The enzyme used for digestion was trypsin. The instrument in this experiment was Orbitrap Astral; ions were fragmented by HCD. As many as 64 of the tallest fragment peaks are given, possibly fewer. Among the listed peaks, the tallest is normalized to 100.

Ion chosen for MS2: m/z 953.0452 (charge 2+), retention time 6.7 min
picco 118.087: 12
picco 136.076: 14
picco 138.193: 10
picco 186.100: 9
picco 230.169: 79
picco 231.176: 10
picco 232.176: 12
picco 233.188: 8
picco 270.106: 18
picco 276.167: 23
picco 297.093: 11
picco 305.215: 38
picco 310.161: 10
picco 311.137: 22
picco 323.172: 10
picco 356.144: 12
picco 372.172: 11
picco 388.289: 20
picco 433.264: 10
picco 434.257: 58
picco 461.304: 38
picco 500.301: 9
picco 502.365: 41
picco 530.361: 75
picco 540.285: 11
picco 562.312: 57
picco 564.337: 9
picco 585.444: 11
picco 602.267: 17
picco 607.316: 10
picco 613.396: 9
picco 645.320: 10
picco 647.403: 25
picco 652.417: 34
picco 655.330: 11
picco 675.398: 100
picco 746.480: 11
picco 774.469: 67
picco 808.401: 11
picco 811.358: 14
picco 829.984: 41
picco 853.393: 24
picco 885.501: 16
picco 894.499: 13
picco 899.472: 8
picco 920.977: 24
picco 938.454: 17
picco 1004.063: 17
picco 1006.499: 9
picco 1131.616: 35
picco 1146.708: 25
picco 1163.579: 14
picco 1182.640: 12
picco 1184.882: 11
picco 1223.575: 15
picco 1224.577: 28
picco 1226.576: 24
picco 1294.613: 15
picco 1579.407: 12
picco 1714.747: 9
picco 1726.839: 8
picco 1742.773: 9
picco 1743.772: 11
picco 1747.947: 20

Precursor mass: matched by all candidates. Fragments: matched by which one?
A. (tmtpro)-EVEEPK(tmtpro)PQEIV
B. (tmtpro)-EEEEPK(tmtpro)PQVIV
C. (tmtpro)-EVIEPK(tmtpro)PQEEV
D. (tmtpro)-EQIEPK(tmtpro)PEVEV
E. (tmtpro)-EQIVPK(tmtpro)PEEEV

Best fit: E
Totals of matched b and y ions: 3 for A, 3 for B, 4 for C, 6 for D and 10 for E.

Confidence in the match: 99%
Labelled peaks:
mz,ion
118.09,y1
305.22,cleaved tag
356.14,internal-PEE
434.26,b1
562.31,b2
602.27,y5
647.40,a3
652.42,b6(2+)
675.40,b3
774.47,b4
829.98,b9(2+)
885.50,b10-H2O(2+)
894.50,b10(2+)
1131.62,y7